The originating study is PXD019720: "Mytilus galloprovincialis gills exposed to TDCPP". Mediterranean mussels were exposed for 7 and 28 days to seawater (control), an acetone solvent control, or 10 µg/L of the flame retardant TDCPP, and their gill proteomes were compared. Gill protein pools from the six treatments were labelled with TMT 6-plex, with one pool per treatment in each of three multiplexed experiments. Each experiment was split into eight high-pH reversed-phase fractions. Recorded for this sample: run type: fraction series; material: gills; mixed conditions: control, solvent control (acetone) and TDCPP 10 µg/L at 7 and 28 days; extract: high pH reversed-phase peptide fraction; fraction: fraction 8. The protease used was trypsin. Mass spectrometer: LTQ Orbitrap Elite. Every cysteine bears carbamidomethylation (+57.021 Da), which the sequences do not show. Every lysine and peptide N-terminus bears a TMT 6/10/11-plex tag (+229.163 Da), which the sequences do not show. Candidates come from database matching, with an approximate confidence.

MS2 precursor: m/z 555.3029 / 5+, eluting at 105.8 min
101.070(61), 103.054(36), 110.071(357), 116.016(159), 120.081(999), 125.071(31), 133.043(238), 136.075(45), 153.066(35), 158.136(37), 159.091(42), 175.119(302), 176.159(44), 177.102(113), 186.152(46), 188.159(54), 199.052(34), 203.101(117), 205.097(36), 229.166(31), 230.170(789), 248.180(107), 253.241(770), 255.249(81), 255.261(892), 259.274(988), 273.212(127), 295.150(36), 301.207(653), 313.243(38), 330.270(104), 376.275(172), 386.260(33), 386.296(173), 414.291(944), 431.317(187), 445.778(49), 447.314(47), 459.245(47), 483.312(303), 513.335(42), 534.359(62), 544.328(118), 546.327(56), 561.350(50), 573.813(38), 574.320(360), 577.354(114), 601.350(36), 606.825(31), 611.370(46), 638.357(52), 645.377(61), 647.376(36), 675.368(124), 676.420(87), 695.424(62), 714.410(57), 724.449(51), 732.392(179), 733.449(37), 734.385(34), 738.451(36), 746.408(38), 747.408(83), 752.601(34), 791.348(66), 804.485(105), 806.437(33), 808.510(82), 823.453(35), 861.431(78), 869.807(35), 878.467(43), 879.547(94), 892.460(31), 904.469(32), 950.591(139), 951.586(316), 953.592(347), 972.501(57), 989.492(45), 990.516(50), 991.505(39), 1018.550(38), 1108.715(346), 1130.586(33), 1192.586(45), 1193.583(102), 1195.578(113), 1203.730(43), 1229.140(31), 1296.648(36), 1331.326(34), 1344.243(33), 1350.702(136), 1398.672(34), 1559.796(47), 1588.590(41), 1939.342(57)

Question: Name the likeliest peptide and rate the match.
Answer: ALCTGEKGFGFQDSKFHR
P(correct): 0.99

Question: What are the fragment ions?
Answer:
101.070 → imm. Q
110.071 → imm. H
120.081 → imm. F
133.043 → imm. C(cam)
175.119 → y1
230.170 → whole tag
273.212 → a1
295.150 → y2-NH3
301.207 → b1
386.296 → a2
414.291 → b2
459.245 → y3
544.328 → internal GEK
546.327 → a3
573.813 → y7++
574.320 → b3
601.350 → internal GEKG
638.357 → b8++
645.377 → internal TGEK
647.376 → a4
675.368 → b4
732.392 → b5
861.431 → b6
1018.550 → y6
1350.702 → y9

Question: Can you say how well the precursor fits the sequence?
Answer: Taking 555.3030 as the calculated m/z, the error equals -0.2 ppm.

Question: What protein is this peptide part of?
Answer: Peptidyl-prolyl cis-trans isomerase (MGAL_10B026660, A0A8B6BIH5), residues 52 to 69.